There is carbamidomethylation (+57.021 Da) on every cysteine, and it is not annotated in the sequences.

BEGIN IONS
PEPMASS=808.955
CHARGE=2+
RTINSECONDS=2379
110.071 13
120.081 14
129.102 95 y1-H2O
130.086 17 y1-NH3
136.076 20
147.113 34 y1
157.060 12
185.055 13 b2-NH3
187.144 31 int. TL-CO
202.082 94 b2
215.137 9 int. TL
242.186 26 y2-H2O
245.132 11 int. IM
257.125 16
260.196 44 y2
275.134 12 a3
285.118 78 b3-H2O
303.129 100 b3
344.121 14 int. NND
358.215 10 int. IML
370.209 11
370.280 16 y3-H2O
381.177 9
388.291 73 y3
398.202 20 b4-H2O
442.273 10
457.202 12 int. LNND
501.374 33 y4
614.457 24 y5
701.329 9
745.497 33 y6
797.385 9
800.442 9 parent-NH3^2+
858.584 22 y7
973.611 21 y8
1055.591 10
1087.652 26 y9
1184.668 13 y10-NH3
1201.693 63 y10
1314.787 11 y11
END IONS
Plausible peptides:
1. SNTLNNDIMLIKLK, 0.99
Modified residues: none
Theoretical neutral mass: 1615.8967 Da
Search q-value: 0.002
Species: Bos taurus
Cleavage: one end was not made by the enzyme

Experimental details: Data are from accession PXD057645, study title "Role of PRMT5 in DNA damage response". Source organism: Homo sapiens. Experimental condition: treatment: untreated. Proteolysis: trypsin. Acquisition details: instrument Orbitrap Exploris 240, fragmentation HCD.